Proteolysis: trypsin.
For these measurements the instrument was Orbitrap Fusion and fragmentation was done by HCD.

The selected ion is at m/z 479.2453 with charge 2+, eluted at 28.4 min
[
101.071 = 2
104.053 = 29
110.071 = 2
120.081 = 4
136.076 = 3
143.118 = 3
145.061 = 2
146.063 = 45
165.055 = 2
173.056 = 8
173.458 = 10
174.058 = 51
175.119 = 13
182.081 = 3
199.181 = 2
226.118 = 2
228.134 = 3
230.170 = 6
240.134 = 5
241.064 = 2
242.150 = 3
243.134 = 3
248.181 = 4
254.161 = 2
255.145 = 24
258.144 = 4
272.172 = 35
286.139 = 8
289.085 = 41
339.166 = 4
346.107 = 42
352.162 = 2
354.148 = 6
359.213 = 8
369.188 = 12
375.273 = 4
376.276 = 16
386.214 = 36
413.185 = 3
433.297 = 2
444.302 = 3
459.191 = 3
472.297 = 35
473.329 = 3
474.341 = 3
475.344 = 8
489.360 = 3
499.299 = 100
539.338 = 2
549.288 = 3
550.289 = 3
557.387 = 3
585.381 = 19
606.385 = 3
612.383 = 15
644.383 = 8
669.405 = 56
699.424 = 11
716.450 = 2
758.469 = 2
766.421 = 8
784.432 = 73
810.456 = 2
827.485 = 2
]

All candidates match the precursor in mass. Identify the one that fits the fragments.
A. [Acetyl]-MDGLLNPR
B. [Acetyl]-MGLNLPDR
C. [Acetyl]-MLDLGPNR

Final answer: A, [Acetyl]-MDGLLNPR.

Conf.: firm, 99%
Fragment assignments: 104.05 (immonium M), 145.06 (int(DG-CO)), 146.06 (a1), 173.06 (int(DG)), 174.06 (b1), 175.12 (y1), 228.13 (int(LN)), 254.16 (y2-H2O), 255.15 (y2-NH3), 272.17 (y2), 286.14 (int(DGL)), 289.09 (b2), 346.11 (b3), 369.19 (y3-NH3), 386.21 (y3), 459.19 (b4), 499.30 (y4), 612.38 (y5), 669.41 (y6), 766.42 (y7-H2O), 784.43 (y7)